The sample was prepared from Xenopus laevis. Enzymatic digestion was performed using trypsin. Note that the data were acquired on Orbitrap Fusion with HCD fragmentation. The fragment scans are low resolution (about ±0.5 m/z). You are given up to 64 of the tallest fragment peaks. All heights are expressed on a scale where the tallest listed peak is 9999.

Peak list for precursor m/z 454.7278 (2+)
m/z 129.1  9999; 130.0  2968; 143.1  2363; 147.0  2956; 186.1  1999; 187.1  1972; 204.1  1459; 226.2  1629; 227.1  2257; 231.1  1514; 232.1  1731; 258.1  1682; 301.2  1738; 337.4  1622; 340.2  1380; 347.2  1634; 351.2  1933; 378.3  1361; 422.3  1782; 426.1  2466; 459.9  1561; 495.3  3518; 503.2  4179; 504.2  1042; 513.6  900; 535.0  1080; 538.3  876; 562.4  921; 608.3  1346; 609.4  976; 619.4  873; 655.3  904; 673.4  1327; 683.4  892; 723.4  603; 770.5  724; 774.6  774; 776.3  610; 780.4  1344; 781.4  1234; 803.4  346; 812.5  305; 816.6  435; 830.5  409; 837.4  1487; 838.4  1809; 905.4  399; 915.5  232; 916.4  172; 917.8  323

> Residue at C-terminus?
Lysine (K).

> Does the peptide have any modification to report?
No modifications to list.

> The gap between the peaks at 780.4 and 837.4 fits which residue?
The difference is 57.0, which corresponds to glycine (G), residue mass 57.0.

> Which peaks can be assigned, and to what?
mz,ion
147.0,y1
204.1,y2
351.2,y3
495.3,y5
608.3,y6
723.4,y7
780.4,y8
837.4,y9
129.1,b2
186.1,b3
301.2,b4

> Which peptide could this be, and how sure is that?
AGGDLGSFGK, probability 0.99

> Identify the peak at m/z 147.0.
The peak at m/z 147.0 belongs to y1, i.e. the last residue (K), charge 1+.

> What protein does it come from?
Peptidyl-prolyl cis-trans isomerase (pin1.L, Q9I9K6), residues 114 to 123 (other genes whose proteins hold it: 2).

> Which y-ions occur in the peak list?
y1, y2, y3, y5, y6, y7, y8 and y9.

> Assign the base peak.
The ion b2 gives the peak at m/z 129.1; it corresponds to the first 2 residues (AG), charge 1+.